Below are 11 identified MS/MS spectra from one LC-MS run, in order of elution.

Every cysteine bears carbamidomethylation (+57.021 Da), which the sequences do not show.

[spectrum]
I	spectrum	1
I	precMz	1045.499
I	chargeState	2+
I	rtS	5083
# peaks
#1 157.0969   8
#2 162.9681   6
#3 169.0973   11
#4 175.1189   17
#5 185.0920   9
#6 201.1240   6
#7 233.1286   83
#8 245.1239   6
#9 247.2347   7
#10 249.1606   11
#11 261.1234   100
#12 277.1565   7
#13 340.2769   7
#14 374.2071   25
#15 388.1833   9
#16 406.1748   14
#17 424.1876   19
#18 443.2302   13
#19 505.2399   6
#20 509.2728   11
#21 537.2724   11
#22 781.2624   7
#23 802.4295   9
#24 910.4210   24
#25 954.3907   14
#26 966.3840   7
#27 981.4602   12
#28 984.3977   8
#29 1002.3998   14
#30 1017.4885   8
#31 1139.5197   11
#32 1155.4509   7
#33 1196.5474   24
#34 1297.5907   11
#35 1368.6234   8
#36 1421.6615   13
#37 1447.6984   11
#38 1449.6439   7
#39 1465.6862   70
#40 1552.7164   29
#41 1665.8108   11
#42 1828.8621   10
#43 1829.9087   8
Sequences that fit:
#1 YPYLSPATGGTAGGGTSTSTSR via the M+1 peak, probability 0.99
Ions assigned: 175.1189 = y1 | 910.4210 = y10 | 981.4602 = y11 | 1139.5197 = y13 | 1196.5474 = y14 | 1297.5907 = y15 | 1368.6234 = y16 | 1465.6862 = y17 | 1552.7164 = y18 | 1665.8108 = y19 | 1828.8621 = y20 | 261.1234 = b2 | 424.1876 = b3 | 537.2724 = b4 | 245.1239 = y2-17 | 406.1748 = b3-18 | 233.1286 = a2 | 509.2728 = a4 | 157.0969 = int(SP-28) | 169.0973 = int(PA) | 185.0920 = int(SP) | 201.1240 = int(LS) | 249.1606 = int(YL-28) | 277.1565 = int(YL) | 374.2071 = int(PYL)

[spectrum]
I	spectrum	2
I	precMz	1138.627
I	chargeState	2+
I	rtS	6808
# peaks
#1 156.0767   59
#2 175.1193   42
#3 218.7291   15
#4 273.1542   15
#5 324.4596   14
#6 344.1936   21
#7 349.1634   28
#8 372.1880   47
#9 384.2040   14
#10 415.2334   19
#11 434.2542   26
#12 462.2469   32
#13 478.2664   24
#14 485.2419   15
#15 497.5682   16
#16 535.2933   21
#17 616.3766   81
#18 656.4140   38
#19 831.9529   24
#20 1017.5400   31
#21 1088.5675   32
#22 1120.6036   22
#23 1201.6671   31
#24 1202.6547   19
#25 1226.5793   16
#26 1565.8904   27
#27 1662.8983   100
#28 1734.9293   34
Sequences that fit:
#1 ASGGVAVAPGGHLLASGAADGTVALR via the M+1 peak, probability 0.90
Ions assigned: 175.1193 = y1 | 616.3766 = y6 | 1017.5400 = y11 | 1088.5675 = y12 | 1201.6671 = y13 | 1662.8983 = y18 | 831.9529 = y18^2 | 372.1880 = b5 | 344.1936 = a5 | 349.1634 = int(PGGH) | 462.2469 = int(PGGHL)

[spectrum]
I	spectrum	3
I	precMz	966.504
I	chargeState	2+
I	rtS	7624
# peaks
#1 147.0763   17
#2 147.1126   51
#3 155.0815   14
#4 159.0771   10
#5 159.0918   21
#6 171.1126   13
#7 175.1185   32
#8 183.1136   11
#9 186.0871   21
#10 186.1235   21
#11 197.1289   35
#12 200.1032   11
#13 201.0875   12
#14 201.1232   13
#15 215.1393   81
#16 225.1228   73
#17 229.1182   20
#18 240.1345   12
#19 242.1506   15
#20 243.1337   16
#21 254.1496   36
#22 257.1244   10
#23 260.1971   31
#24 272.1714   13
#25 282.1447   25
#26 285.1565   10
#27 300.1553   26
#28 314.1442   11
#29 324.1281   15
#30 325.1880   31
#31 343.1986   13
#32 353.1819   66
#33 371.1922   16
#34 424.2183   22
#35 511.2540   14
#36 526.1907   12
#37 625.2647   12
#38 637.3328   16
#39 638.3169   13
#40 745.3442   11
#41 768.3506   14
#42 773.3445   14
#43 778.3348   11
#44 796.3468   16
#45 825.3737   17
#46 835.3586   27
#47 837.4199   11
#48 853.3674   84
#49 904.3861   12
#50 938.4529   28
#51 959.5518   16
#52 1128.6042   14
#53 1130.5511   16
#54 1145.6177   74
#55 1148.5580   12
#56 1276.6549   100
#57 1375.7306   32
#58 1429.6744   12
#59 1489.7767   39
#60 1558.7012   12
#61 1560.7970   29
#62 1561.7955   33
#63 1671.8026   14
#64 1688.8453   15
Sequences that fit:
#1 ELGAANVMGEVSRDELLK via the M+1 peak, probability 0.99
Ions assigned: 147.1126 = y1 | 260.1971 = y2 | 959.5518 = y8 | 1145.6177 = y10 | 1276.6549 = y11 | 1375.7306 = y12 | 1489.7767 = y13 | 1560.7970 = y14 | 243.1337 = b2 | 300.1553 = b3 | 371.1922 = b4 | 1429.6744 = b14 | 1671.8026 = b16 | 225.1228 = b2-18 | 282.1447 = b3-18 | 353.1819 = b4-18 | 424.2183 = b5-18 | 637.3328 = b7-18 | 638.3169 = b7-17 | 215.1393 = a2 | 343.1986 = a4 | 171.1126 = int(LG) | 186.0871 = int(AN) | 200.1032 = int(GAA) | 201.1232 = int(EV-28) | 229.1182 = int(EV) | 242.1506 = int(LGA) | 257.1244 = int(AAN) | 285.1565 = int(ANV) | 314.1442 = int(GAAN) | 1561.7955 = y14+i

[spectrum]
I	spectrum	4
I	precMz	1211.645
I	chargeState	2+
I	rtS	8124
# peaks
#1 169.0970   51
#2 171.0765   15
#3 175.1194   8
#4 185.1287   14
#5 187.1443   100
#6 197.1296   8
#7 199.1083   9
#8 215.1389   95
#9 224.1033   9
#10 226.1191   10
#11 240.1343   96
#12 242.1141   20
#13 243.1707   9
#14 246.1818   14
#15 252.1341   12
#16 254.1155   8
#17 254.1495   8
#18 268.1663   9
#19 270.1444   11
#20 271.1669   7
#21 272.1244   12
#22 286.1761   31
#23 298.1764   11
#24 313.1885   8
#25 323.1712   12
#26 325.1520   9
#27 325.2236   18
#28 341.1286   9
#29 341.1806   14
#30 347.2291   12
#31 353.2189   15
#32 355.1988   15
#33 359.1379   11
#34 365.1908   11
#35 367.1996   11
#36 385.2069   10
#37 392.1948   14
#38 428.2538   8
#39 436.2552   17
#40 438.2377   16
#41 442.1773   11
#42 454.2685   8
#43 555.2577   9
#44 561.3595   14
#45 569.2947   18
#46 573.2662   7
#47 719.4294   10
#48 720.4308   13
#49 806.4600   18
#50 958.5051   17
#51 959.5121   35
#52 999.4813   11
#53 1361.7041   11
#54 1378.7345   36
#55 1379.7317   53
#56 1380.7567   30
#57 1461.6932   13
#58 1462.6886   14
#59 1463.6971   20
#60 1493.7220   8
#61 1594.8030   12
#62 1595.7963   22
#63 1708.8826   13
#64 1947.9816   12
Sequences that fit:
#1 TLASTPAALTDPTCTLSGTTLTVK via the M+2 peak, probability 0.90
Ions assigned: 246.1818 = y2 | 347.2291 = y3 | 561.3595 = y5 | 719.4294 = y7 | 806.4600 = y8 | 1378.7345 = y13 | 1594.8030 = y15 | 215.1389 = b2 | 286.1761 = b3 | 1361.7041 = y13-17 | 197.1296 = b2-18 | 268.1663 = b3-18 | 355.1988 = b4-18 | 187.1443 = a2 | 240.1343 = int(PAA) | 252.1341 = int(TPA-18) | 270.1444 = int(TPA) | 341.1286 = int(PTC-18) | 341.1806 = int(TPAA) | 353.2189 = int(PAAL) | 359.1379 = int(PTC) | 454.2685 = int(PAALT) | 569.2947 = int(PAALTD) | 573.2662 = int(PTCTL) | 720.4308 = y7+i | 1379.7317 = y13+i | 1595.7963 = y15+i

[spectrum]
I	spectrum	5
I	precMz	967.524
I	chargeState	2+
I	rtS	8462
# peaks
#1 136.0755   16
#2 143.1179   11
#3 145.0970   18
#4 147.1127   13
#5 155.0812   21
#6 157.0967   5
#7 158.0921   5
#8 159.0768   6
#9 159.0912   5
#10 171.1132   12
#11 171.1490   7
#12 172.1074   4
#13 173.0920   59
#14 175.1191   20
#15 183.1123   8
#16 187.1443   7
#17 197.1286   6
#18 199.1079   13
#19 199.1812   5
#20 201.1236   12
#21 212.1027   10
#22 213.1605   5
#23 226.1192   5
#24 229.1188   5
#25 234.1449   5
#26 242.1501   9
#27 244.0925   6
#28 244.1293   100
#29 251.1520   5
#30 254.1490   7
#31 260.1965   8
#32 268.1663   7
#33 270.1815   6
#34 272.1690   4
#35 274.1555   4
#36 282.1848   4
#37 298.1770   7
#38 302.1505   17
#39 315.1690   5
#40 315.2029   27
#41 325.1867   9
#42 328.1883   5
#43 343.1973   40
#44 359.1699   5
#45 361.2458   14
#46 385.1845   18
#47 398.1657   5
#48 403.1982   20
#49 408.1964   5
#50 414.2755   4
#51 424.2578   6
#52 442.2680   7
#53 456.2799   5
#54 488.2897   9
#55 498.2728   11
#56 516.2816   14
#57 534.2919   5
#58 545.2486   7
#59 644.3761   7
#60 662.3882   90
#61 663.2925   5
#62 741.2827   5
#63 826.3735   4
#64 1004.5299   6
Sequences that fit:
#1 TAAVVLDSATGEGVPGFTLK via the M+1 peak, probability 0.90
Ions assigned: 147.1127 = y1 | 260.1965 = y2 | 361.2458 = y3 | 662.3882 = y6 | 173.0920 = b2 | 244.1293 = b3 | 343.1973 = b4 | 442.2680 = b5 | 644.3761 = y6-18 | 155.0812 = b2-18 | 226.1192 = b3-18 | 325.1867 = b4-18 | 424.2578 = b5-18 | 145.0970 = a2 | 315.2029 = a4 | 143.1179 = int(AV-28) | 157.0967 = int(GV) | 159.0768 = int(SA) | 171.1132 = int(AV) | 197.1286 = int(VP) | 201.1236 = int(LD-28) | 213.1605 = int(VL) | 229.1188 = int(LD) | 242.1501 = int(AAV) | 244.0925 = int(GEG) | 254.1490 = int(GVP) | 270.1815 = int(AVV) | 302.1505 = int(PGF) | 328.1883 = int(VLD) | 403.1982 = int(PGFT) | 516.2816 = int(PGFTL)

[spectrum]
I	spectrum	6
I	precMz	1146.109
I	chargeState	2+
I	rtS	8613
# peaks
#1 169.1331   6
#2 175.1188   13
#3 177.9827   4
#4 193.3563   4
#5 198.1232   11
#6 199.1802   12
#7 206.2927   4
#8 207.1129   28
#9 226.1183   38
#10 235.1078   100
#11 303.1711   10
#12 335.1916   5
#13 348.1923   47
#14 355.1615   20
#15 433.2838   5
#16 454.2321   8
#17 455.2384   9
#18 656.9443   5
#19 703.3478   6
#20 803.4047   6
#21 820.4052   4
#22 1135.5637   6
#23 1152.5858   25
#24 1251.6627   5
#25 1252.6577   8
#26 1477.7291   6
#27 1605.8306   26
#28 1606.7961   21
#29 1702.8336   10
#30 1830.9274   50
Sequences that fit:
#1 YALIPQPQEVPQRPAMHTSK, probability 0.90
Ions assigned: 335.1916 = y3 | 1152.5858 = y10 | 1251.6627 = y11 | 1605.8306 = y14 | 803.4047 = y14^2 | 1830.9274 = y16 | 235.1078 = b2 | 348.1923 = b3 | 1135.5637 = y10-17 | 207.1129 = a2 | 198.1232 = int(PQ-28) | 226.1183 = int(PQ) | 355.1615 = int(PQE) | 454.2321 = int(PQEV)

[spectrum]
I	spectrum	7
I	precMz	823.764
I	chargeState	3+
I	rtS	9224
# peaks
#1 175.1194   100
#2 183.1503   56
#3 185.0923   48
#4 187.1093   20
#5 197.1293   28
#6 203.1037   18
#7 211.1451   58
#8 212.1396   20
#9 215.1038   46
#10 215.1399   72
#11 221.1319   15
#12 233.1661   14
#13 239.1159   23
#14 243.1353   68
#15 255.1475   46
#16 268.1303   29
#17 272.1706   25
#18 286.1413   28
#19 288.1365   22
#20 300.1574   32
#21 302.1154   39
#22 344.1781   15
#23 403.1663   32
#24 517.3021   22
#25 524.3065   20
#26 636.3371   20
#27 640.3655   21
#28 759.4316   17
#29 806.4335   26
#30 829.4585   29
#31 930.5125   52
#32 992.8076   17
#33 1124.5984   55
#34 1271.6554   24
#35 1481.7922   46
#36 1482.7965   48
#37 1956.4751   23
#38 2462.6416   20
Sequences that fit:
#1 LETTWDVAAPLFGHTAQAAAIER via the M+1 peak, probability 0.90
Ions assigned: 175.1194 = y1 | 829.4585 = y8 | 930.5125 = y9 | 1124.5984 = y11 | 1271.6554 = y12 | 636.3371 = y12^2 | 1481.7922 = y14 | 243.1353 = b2 | 344.1781 = b3 | 215.1399 = a2 | 286.1413 = int(DVA) | 403.1663 = int(TWD) | 1482.7965 = y14+i

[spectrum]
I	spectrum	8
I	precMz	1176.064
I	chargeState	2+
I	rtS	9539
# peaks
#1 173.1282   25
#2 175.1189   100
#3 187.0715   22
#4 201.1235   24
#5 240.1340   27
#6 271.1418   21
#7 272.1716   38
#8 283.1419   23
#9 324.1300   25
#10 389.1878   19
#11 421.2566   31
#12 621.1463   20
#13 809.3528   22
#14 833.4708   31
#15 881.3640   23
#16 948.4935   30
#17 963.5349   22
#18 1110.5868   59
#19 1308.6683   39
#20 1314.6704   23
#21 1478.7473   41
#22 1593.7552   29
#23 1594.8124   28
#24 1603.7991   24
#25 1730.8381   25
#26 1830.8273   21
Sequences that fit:
#1 AAQQSAHDAVM[+15.9949]DFILSGGDFVR, probability 0.90
Ions assigned: 175.1189 = y1 | 421.2566 = y3 | 963.5349 = y9 | 1110.5868 = y10 | 271.1418 = b3 | 809.3528 = b8 | 324.1300 = int(AHD)

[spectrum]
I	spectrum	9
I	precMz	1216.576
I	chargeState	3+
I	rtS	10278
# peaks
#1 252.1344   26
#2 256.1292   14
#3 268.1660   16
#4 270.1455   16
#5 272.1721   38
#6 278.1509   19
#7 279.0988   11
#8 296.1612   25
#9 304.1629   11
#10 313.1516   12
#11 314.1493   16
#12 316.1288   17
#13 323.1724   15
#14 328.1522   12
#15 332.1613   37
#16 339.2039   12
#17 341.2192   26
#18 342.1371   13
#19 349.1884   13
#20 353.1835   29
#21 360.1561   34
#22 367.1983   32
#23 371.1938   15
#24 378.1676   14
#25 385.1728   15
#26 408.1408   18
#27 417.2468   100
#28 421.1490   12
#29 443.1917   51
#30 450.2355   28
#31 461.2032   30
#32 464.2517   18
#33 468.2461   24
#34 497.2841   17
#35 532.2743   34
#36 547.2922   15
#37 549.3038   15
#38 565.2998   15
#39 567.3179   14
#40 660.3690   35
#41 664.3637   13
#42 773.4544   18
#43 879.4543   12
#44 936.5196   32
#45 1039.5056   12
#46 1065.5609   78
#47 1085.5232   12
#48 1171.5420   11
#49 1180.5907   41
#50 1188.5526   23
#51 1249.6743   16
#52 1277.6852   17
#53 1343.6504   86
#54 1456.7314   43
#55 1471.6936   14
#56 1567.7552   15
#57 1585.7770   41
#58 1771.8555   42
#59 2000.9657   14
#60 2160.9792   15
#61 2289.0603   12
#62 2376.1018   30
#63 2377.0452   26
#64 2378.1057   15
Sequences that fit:
#1 ETFTEPPPTATVSGACTQWEIYDEYIKDLER via the M+1 peak, probability 0.99
Ions assigned: 304.1629 = y2 | 417.2468 = y3 | 532.2743 = y4 | 660.3690 = y5 | 773.4544 = y6 | 936.5196 = y7 | 1065.5609 = y8 | 1180.5907 = y9 | 1343.6504 = y10 | 1456.7314 = y11 | 1585.7770 = y12 | 1771.8555 = y13 | 2000.9657 = y15 | 2160.9792 = y16 | 2289.0603 = y18 | 2376.1018 = y19 | 1188.5526 = y19^2 | 1471.6936 = y25^2 | 378.1676 = b3 | 1567.7552 = y12-18 | 360.1561 = b3-18 | 461.2032 = b4-18 | 252.1344 = int(PTA-18) | 270.1455 = int(PTA) | 278.1509 = int(PPT-18) | 279.0988 = int(YD) | 296.1612 = int(PPT) | 316.1288 = int(WE) | 328.1522 = int(TEP) | 367.1983 = int(PPTA) | 371.1938 = int(PTAT) | 408.1408 = int(YDE) | 464.2517 = int(PPPTA) | 468.2461 = int(PPTAT) | 565.2998 = int(PPPTAT) | 567.3179 = int(PPTATV)

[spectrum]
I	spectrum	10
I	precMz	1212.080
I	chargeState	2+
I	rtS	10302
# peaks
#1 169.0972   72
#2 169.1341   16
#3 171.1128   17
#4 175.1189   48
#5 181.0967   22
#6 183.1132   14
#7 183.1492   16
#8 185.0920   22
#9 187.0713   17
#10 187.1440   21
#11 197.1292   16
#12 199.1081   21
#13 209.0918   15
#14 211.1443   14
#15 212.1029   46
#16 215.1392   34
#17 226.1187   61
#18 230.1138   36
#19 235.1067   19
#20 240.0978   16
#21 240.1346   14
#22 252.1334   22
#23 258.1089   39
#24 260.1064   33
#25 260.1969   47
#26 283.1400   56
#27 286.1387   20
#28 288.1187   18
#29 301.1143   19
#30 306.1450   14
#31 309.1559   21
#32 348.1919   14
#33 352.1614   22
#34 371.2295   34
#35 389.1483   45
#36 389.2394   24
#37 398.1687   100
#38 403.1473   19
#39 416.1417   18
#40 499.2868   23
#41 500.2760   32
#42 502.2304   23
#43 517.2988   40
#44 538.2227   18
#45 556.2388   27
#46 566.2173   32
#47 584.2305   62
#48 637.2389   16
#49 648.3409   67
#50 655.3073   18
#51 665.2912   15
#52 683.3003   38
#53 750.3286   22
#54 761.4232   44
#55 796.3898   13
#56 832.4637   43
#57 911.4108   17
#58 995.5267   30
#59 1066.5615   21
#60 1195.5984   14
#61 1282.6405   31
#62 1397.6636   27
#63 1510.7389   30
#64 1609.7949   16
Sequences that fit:
#1 GATPAGGDGEVLDSEAYALMQELK via the M+1 peak, probability 0.99
Ions assigned: 260.1969 = y2 | 389.2394 = y3 | 517.2988 = y4 | 648.3409 = y5 | 761.4232 = y6 | 832.4637 = y7 | 995.5267 = y8 | 1066.5615 = y9 | 1195.5984 = y10 | 1282.6405 = y11 | 1397.6636 = y12 | 1510.7389 = y13 | 230.1138 = b3 | 371.2295 = y3-18 | 499.2868 = y4-18 | 500.2760 = y4-17 | 212.1029 = b3-18 | 309.1559 = b4-18 | 226.1187 = int(PAG) | 283.1400 = int(PAGG) | 286.1387 = int(GEV) | 288.1187 = int(SEA) | 301.1143 = int(AGGD) | 306.1450 = int(AYA) | 348.1919 = int(YAL) | 389.1483 = int(MQE) | 398.1687 = int(PAGGD) | 403.1473 = int(DSEA) | 502.2304 = int(LMQE)

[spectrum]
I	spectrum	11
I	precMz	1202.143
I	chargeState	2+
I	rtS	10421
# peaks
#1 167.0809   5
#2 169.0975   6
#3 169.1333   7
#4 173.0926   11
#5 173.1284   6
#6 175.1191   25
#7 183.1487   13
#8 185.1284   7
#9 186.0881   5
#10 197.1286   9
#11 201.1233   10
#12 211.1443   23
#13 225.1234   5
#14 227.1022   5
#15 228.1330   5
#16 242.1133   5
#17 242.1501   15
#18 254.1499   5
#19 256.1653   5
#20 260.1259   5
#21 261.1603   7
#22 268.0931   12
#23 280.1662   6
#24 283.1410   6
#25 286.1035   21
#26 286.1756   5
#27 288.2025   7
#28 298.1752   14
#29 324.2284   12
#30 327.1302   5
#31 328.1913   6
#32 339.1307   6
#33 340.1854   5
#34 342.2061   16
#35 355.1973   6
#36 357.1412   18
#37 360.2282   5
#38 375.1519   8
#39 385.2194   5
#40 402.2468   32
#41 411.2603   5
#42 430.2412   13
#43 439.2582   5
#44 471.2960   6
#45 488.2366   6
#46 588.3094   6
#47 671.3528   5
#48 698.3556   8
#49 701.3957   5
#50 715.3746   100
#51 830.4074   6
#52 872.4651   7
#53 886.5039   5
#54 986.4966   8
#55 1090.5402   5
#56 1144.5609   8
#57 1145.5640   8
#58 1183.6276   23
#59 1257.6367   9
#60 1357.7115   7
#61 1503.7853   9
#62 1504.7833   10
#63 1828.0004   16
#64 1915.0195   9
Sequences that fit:
#1 DSTALSPLIFVLSAGVDPTDNLR via the M+2 peak, probability 0.99
Ions assigned: 175.1191 = y1 | 288.2025 = y2 | 402.2468 = y3 | 715.3746 = y6 | 830.4074 = y7 | 986.4966 = y9 | 1144.5609 = y11 | 1257.6367 = y12 | 1503.7853 = y14 | 375.1519 = b4 | 488.2366 = b5 | 385.2194 = y3-17 | 286.1035 = b3-18 | 357.1412 = b4-18 | 173.0926 = int(TA) | 173.1284 = int(LS-28) | 183.1487 = int(PL-28) | 185.1284 = int(AL) | 201.1233 = int(LS) | 211.1443 = int(PL) | 228.1330 = int(NL) | 242.1133 = int(STA-18) | 260.1259 = int(STA) | 261.1603 = int(IF) | 280.1662 = int(LSP-18) | 286.1756 = int(TAL) | 298.1752 = int(LSP) | 324.2284 = int(PLI) | 360.2282 = int(IFV) | 411.2603 = int(LSPL) | 471.2960 = int(PLIF) | 1145.5640 = y11+i | 1504.7833 = y14+i

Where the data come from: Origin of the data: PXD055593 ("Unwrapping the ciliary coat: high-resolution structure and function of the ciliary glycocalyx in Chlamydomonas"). This one is from Chlamydomonas reinhardtii. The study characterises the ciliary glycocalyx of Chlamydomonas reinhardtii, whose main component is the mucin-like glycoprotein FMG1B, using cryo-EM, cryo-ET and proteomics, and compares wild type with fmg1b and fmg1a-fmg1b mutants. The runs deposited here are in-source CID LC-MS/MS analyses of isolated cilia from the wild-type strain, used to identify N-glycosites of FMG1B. Isolated cilia lysed in Tris/SDS buffer with sonication, 60 µg protein digested with trypsin and desalted; nano-LC on a 50 cm C18 column, Q Exactive HF, in-source collision-induced dissociation MS/MS for N-glycopeptide identification. Recorded for this sample: strain: M32; genotype: wild type; material: isolated cilia. Proteins were proteolysed with trypsin. Spectra were recorded on Q Exactive HF using HCD fragmentation.